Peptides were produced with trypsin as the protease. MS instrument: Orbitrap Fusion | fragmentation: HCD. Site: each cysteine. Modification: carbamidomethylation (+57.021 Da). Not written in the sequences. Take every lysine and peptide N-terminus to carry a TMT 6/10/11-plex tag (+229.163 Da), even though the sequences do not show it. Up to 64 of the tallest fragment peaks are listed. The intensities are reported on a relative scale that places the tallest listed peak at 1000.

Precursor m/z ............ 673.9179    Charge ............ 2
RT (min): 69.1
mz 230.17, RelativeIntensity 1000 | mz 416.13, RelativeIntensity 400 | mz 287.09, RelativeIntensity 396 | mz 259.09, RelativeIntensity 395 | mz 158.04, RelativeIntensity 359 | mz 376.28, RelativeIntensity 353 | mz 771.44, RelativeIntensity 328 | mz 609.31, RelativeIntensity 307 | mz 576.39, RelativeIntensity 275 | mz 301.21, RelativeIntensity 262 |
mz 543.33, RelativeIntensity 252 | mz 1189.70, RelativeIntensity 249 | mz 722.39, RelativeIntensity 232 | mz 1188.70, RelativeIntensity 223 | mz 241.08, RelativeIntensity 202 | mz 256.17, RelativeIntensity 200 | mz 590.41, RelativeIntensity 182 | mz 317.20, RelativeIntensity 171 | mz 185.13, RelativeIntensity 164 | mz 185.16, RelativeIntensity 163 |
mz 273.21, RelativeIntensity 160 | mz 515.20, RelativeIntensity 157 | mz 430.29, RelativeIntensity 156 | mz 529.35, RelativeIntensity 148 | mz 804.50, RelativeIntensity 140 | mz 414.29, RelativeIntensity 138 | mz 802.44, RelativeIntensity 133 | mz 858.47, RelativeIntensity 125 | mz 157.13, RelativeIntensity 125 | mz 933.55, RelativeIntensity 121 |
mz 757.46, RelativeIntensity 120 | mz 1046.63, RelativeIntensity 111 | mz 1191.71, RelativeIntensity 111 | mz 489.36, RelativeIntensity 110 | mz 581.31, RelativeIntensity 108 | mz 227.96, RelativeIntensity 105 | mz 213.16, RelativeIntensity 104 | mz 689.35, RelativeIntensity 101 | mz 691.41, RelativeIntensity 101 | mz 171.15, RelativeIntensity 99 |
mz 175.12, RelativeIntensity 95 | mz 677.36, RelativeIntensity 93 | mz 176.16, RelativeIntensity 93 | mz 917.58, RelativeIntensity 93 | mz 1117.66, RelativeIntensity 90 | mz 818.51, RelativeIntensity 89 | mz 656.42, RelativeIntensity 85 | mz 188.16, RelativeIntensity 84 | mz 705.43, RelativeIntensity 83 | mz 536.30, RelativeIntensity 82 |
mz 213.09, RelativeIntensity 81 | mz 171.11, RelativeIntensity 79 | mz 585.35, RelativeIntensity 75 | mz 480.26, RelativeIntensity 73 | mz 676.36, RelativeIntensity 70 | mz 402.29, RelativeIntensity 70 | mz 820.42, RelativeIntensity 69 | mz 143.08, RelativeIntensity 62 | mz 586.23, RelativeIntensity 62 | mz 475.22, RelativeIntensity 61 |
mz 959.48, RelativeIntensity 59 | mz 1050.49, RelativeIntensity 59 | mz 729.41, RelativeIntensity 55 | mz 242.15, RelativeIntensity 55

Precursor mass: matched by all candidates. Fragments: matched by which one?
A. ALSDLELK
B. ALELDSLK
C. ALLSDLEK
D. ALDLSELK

Selected: B, ALELDSLK. Looking at matched b and y ions, we get 7 for A, 13 for B, 5 for C and 9 for D.

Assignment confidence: 99%
Peak annotations: 376.28 -> y1 +K, 489.36 -> y2 +L, 576.39 -> y3 +S, 691.41 -> y4 +D, 804.50 -> y5 +L, 933.55 -> y6 +E, 1046.63 -> y7 +L, 301.21 -> b1 +A, 414.29 -> b2 +L, 543.33 -> b3 +E, 656.42 -> b4 +L, 771.44 -> b5 +D, 858.47 -> b6 +S, 273.21 -> a1, 230.17 -> whole tag